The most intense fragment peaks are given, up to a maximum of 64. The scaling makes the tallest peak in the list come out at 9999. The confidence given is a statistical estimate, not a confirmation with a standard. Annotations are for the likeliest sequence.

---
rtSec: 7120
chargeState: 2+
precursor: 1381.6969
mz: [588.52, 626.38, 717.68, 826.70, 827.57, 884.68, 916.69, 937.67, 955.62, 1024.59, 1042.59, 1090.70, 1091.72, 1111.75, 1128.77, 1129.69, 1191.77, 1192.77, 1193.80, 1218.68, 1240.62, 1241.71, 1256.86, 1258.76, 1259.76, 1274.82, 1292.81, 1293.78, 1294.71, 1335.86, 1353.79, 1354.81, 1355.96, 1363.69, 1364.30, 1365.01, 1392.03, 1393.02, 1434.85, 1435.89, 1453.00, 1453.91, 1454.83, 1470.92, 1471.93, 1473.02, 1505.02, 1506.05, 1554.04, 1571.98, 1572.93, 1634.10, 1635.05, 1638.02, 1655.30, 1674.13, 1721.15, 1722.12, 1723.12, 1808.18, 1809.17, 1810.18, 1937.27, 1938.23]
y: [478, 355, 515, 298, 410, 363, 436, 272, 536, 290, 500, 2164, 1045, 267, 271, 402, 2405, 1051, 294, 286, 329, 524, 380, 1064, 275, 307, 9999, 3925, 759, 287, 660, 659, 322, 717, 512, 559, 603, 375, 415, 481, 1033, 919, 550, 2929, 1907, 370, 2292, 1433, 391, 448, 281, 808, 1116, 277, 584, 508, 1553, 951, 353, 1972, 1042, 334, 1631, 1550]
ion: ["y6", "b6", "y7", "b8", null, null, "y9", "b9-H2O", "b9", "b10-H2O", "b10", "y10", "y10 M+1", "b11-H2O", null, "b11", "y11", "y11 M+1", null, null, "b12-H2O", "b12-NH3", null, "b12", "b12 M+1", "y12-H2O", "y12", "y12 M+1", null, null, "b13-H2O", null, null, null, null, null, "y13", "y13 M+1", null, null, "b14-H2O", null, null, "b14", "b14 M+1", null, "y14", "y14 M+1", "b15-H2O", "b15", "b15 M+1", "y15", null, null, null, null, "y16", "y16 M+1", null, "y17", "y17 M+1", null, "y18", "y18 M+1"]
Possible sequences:
1. APQVTESIESSELVTTC[Propionamide]QAETLAGVK [strong, 90%]
Formula: C116H196N30O45S | Precursor error: +3.7 ppm | Explained intensity: 81% | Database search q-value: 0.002 | Protein: A-kinase anchor protein 12 (AKAP12, Q02952) | Protein positions: 1123-1148 | Neutral mass: 2761.379 Da | Residues whose order the peaks leave open: A1-E6, S7-I8, Q18-A19, T21-K26

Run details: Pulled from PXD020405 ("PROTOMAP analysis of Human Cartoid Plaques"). This one is from Homo sapiens. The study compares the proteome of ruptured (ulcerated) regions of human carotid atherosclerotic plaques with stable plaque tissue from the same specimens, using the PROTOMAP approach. Sample details: material: carotid atherosclerotic plaque tissue; clinical group: carotid atherosclerosis; method: SDS-PAGE in-gel tryptic digest, label-free LC-MS/MS; fraction: gel band 1. Protease used: trypsin. MS/MS fragmentation: CID. Low-resolution MS/MS; allow 0.5 m/z on fragment masses.